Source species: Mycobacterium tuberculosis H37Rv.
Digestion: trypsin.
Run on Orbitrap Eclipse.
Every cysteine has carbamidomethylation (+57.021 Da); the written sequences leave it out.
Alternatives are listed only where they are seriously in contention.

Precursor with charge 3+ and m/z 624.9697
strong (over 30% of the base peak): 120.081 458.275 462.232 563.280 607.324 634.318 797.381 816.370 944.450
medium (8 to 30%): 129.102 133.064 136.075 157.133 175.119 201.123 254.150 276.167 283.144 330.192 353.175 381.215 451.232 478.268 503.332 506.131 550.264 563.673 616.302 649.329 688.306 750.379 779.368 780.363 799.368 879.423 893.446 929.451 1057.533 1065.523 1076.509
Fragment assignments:
m/z 175.119: y(1)
m/z 276.167: y(2)
m/z 462.232: y(4)
m/z 563.280: y(5)
m/z 634.318: y(6)
m/z 797.381: y(7)
m/z 944.450: y(8)
m/z 1057.533: y(9)
m/z 688.306: b(6)
m/z 816.370: b(7)
m/z 929.451: b(8)
m/z 799.368: b(14)(2+)
m/z 616.302: y(6)-18
m/z 779.368: y(7)-18
m/z 120.081: immonium F
m/z 136.075: immonium Y
Candidate sequences:
1. MKDGQQQIFYATGETR [99%]
Modified residues: none
Monoisotopic mass: 1871.8836 Da
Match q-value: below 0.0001
Protein: Chaperone protein HtpG (htpG, P9WMJ7)
Protein's organism: Mycobacterium tuberculosis
Order not shown by the fragments: M1-Q6, G13-E14